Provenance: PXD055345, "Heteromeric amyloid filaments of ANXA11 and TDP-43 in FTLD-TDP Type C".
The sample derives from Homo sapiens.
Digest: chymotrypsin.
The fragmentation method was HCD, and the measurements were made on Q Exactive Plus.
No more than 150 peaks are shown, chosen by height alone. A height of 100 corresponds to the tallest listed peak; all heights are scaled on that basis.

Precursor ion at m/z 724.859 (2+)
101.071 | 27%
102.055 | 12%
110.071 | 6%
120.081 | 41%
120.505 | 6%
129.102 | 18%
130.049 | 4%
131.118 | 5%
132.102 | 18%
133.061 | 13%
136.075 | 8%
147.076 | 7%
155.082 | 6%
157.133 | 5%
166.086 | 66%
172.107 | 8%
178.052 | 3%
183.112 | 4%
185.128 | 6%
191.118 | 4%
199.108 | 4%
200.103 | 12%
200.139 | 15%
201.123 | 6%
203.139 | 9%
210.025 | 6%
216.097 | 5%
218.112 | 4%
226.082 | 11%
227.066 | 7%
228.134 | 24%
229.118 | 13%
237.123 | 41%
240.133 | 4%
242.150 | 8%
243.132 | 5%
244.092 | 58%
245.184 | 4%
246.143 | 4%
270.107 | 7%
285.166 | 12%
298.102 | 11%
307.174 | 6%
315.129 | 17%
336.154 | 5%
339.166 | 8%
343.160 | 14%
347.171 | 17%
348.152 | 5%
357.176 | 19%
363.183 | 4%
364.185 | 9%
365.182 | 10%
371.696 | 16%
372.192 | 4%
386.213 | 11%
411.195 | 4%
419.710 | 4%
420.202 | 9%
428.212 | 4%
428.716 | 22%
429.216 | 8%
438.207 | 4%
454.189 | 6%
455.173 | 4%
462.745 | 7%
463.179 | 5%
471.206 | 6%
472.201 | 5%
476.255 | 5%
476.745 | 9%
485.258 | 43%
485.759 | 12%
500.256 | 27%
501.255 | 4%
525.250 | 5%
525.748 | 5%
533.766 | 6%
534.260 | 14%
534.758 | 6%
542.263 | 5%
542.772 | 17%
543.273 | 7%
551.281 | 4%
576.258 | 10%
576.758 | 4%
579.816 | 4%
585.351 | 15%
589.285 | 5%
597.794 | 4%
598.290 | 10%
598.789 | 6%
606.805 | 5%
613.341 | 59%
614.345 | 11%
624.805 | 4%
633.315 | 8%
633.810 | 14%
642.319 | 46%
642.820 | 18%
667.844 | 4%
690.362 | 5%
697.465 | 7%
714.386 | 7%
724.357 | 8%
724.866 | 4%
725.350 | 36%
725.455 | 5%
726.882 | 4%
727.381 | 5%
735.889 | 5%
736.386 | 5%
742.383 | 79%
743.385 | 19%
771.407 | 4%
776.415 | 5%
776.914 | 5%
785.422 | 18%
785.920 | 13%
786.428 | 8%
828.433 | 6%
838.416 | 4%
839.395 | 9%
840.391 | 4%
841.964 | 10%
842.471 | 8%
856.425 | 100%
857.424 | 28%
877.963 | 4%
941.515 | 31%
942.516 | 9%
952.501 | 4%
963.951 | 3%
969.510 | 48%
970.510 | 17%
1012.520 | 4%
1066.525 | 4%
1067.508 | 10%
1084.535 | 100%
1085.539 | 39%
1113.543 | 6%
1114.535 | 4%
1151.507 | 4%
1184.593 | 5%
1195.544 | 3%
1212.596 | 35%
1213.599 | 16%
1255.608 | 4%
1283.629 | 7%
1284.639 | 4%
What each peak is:
856.425 b7
1084.535 b9
742.383 b6
166.086 y1
613.341 b5
244.092 internal-EN
969.510 b8
642.319 b11^2+
485.258 b8^2+
120.081 imm(F)
237.123 y2
1085.539 b9 iso1
1212.596 b10
941.515 a8
857.424 b7 iso1
101.071 imm(Q)
500.256 b4
228.134 internal-NL
428.716 b7^2+
743.385 b6 iso1
357.176 internal-NLE
642.820 b11^2+ iso1
347.171 y3-H2O
542.772 b9^2+
315.129 internal-DQA
970.510 b8 iso1
371.696 b6^2+
1213.599 b10 iso1
200.139 internal-NL-CO
633.810 b11-NH3^2+
534.260 b9-NH3^2+
343.160 internal-NLD
229.118 internal-LD
102.055 imm(E)
485.759 b8^2+ iso1
285.166 b2
200.103 internal-QA
386.213 b3
614.345 b5 iso1
226.082 internal-EN-H2O
598.290 b10-NH3^2+
365.182 y3
1067.508 b9-NH3
839.395 b7-NH3
942.516 a8 iso1
476.745 b8-NH3^2+
420.202 b7-NH3^2+
339.166 internal-NLE-H2O
633.315 b11-H2O^2+
172.107 internal-QA-CO
429.216 b7^2+ iso1
714.386 a6
543.273 b9^2+ iso1
1283.629 b11
201.123 internal-LD-CO
598.789 b10-NH3^2+ iso1
828.433 a7
534.758 b9-NH3^2+ iso1
533.766 b9-H2O^2+
243.132 internal-LE
216.097 internal-TN
606.805 b10^2+
463.179 y4-NH3
472.201 internal-ENLD
1184.593 a10
476.255 b8-H2O^2+
348.152 y3-NH3
419.710 b7-H2O^2+
1066.525 b9-H2O
838.416 b7-H2O
363.183 b6-NH3^2+
501.255 b4 iso1
1284.639 b11 iso1
597.794 b10-H2O^2+
840.391 b7-NH3 iso1
428.212 internal-LDQA
Top hit: RQTNLENLDQAF
Probability correct: 0.99
Other contenders: -
Molecular formula: C61H97N19O22
Intensity explained: 75%
Bonds covered: 10 of 11
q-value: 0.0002
Taxon: Homo sapiens